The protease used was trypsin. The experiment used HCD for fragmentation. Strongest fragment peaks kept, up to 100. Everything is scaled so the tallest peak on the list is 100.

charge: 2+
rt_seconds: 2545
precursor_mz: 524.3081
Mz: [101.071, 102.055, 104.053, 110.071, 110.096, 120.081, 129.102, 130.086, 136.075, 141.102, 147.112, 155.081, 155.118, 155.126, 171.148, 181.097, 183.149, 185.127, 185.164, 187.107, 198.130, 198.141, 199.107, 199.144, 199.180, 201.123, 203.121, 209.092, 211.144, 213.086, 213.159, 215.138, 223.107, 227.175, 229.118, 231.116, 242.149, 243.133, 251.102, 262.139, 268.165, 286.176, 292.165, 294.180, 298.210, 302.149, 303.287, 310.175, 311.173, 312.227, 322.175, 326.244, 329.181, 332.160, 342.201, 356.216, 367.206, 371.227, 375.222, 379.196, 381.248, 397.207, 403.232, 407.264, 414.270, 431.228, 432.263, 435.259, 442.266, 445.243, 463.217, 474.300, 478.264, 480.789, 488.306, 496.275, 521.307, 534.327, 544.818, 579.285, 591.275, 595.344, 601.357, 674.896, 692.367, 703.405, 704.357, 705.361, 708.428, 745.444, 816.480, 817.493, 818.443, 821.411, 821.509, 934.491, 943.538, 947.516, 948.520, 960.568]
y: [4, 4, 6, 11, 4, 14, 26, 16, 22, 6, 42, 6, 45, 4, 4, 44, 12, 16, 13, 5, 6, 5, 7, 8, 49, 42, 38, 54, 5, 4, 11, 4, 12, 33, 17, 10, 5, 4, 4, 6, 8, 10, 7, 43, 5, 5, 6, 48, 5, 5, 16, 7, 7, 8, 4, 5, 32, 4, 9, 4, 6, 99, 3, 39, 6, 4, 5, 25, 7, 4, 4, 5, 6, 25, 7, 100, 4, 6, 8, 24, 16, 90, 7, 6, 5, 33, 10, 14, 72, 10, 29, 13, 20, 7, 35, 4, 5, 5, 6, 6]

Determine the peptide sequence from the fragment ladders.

Given a precursor m/z of 524.3081 and a charge of 2+, the neutral mass equals 1046.602 Da.

y series, C-terminal residue first, counted from water plus a proton (19.018):
y1 147.112: +128.094 = K
y2 310.175: +163.063 = Y
y3 397.207: +87.032 = S
y4 496.275: +99.068 = V
y5 595.344: +99.069 = V
y6 708.428: +113.084 = L/I
y7 821.509: +113.081 = L/I
From the final y ion to the whole peptide (MH+): 226.10 = a gap that may be E + P (this step gives no order)

Together the steps give [gap 226.10]LLVVSYK, with each open stretch written as its mass. I and L are not distinguished.

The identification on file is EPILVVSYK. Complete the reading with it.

226.10 = EP (calculated 226.095)
The peptide's calculated mass is 1046.601 Da.

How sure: 0.99
Peak assignments:
- y1, 147.112
- y2, 310.175
- y3, 397.207
- y4, 496.275
- y5, 595.344
- y6, 708.428
- y7, 821.509
- y1-H2O, 129.102
- y1-NH3, 130.086
- y2-H2O, 292.165
- y3-H2O, 379.196
- y4-H2O, 478.264
- b2-H2O, 209.092
- b3-H2O, 322.175
- b4-H2O, 435.259
- b5-H2O, 534.327
- a1, 102.055
- a2, 199.107
- VVS-H2O internal, 268.165
- VVS internal, 286.176
- LVV internal, 312.227
- ILV internal, 326.244
- immonium Y, 136.075